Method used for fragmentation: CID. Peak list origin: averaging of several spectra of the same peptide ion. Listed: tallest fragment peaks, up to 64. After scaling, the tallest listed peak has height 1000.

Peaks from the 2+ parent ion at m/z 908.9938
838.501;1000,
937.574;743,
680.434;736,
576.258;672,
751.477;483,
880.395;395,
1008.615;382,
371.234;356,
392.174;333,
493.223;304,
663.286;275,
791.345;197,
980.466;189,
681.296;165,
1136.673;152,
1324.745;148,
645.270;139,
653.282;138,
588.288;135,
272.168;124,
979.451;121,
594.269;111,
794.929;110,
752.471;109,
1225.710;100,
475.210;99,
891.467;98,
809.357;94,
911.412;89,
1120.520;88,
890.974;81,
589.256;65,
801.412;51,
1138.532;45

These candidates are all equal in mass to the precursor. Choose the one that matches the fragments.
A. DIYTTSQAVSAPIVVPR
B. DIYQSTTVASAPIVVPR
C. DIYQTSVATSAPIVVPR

Choose A, DIYTTSQAVSAPIVVPR. The b and y ions that match come to 17 for A, 10 for B and 8 for C.

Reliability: 0.99
Fragment matches:
ion	m/z
y8	838.501
y9	937.574
y6	680.434
b5-H2O	576.258
y7	751.477
b8	880.395
y10	1008.615
y3	371.234
b3	392.174
b4	493.223
b6-H2O	663.286
b7-H2O	791.345
b6	681.296
y11	1136.673
y13	1324.745
y2	272.168
b9	979.451
b5	594.269
y15(2+)	794.929
y7 isotope	752.471
b4-H2O	475.210
b7	809.357
b11-NH3	1120.520